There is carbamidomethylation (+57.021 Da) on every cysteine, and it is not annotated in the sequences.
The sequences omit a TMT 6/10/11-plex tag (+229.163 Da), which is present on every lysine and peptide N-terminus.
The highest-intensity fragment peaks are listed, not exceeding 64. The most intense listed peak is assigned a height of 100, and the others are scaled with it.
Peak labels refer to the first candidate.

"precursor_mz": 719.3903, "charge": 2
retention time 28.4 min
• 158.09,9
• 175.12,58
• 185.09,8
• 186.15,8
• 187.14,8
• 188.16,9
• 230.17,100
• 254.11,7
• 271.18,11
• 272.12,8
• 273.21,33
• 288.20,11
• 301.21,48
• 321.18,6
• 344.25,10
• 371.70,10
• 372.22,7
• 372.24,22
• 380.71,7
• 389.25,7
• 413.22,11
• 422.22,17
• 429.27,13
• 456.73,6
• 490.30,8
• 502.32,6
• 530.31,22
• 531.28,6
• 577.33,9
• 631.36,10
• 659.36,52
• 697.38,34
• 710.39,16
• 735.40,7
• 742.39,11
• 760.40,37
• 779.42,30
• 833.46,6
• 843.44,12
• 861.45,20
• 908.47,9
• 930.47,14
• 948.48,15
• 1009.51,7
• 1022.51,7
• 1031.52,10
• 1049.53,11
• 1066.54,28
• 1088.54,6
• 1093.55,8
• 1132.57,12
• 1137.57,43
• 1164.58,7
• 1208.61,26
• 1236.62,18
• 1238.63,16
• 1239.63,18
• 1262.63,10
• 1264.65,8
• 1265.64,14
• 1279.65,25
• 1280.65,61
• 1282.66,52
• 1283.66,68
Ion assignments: y1 = 175.12, y2 = 288.20, y3 = 389.25, y4 = 490.30, y5 = 577.33, y7 = 779.42, y8 = 908.47, y9 = 1009.51, y10 = 1066.54, y11 = 1137.57, b1 = 301.21, b2 = 372.24, b3 = 429.27, b4 = 530.31, b5 = 659.36, b6 = 760.40, b7 = 861.45, b8 = 948.48, b9 = 1049.53, y1-NH3 = 158.09, y2-NH3 = 271.18, y3-NH3 = 372.22, b6-H2O = 742.39, b7-H2O = 843.44, b8-H2O = 930.47, b9-H2O = 1031.52, b10-H2O = 1132.57, a1 = 273.21, a2 = 344.25, a4 = 502.32, a5 = 631.36, a7 = 833.46, precursor-H2O^2 = 710.39, tag ion = 230.17
Top candidate: AAGTETTSTTLR (0.99)
Molecular formula: C56[13C]4H105N16[15N]O23
Precursor mass error: -0.9 ppm
Matched intensity: 59%
Bonds covered: 11 of 11
Cleavage: one end was not made by the enzyme
Residues the ladder does not order: none

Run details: Biological source: Mus musculus. The sample: material: jejunal tissue. The protein sample was treated with trypsin for digestion. Acquisition details: instrument Orbitrap Fusion Lumos, fragmentation HCD.